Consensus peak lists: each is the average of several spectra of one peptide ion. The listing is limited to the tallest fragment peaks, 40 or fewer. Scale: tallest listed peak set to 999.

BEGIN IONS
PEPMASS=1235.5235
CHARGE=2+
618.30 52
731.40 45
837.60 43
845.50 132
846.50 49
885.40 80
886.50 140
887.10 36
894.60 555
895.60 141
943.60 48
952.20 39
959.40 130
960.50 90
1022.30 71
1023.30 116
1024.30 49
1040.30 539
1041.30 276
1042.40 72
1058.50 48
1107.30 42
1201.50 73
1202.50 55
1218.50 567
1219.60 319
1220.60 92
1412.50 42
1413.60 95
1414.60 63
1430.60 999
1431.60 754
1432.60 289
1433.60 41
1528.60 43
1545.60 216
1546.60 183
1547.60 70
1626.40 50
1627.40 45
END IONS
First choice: C[Pyro-carbamidomethyl]NFYDNKDPDC[Carbamidomethyl]VNNLQEVSR (confident)
PTMs: cyclised carbamidomethylation on C1 and carbamidomethylation on C11
Ions assigned: 1430.60: y12 | 1431.60: y12 M+1 | 1218.50: y10 | 894.60: y15(2+) | 1040.30: b8 | 1219.60: y10 M+1 | 1041.30: b8 M+1 | 1545.60: y13 | 1546.60: y13 M+1 | 845.50: y7 | 959.40: y8 | 1023.30: b8-NH3 | 1413.60: y12-NH3 | 960.50: y8 M+1 | 885.40: y15-H2O(2+) | 1201.50: y10-NH3 | 1022.30: b8-H2O | 1414.60: y12-NH3 M+1 | 1202.50: y10-NH3 M+1 | 618.30: y5 | 1024.30: b8-NH3 M+1 | 846.50: y7 M+1 | 1058.50: y9 | 731.40: y6 | 1528.60: y13-NH3 | 837.60: y14(2+)

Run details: The analysed material came from Rattus norvegicus. Fragmentation type: CID. The fragment scans are low resolution (about ±0.5 m/z).